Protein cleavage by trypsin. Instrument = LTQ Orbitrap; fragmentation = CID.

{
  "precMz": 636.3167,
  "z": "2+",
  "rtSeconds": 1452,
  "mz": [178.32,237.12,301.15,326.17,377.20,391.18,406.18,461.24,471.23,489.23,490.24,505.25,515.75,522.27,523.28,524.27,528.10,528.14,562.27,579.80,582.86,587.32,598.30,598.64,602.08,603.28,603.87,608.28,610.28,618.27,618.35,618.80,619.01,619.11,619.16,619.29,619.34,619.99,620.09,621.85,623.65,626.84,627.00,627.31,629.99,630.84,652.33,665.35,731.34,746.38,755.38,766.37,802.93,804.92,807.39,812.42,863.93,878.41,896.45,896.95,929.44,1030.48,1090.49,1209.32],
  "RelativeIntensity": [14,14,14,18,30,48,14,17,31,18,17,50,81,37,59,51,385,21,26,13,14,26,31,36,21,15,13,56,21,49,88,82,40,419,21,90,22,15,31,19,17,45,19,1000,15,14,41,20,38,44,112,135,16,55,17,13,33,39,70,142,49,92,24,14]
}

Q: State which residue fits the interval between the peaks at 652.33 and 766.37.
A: Subtraction gives 114.04, which matches the residue mass of asparagine (N) (114.04).

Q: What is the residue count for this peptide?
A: Number of residues: 10.

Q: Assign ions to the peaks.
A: y3 +TEK at 377.20, y4 +F at 524.27, y5 +Q at 652.33, y6 +N at 766.37, y7 +Y at 929.44, y8 +T at 1030.48, y8^2 at 515.75, b3-NH3 at 326.17, b4-NH3 at 489.23, b5-NH3 at 603.28, b6-NH3 at 731.34, b7-NH3 at 878.41, precursor-H2O^2 at 627.31

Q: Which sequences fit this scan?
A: QLTYNQFTEK - 0.99

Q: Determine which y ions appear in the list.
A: y3, y4, y5, y6, y7 and y8.

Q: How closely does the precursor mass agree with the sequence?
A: That is an error of -0.4 ppm, since the calculated m/z is 636.3170.

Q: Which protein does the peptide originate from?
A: ATP-dependent zinc metalloprotease FtsH (ftsH, A0A0E7WS66), residues 34 to 43; the same sequence is also encoded elsewhere (other genes: 2).

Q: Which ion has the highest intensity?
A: For m/z 627.31, the assignment is precursor-H2O^2: the whole peptide after loss of water.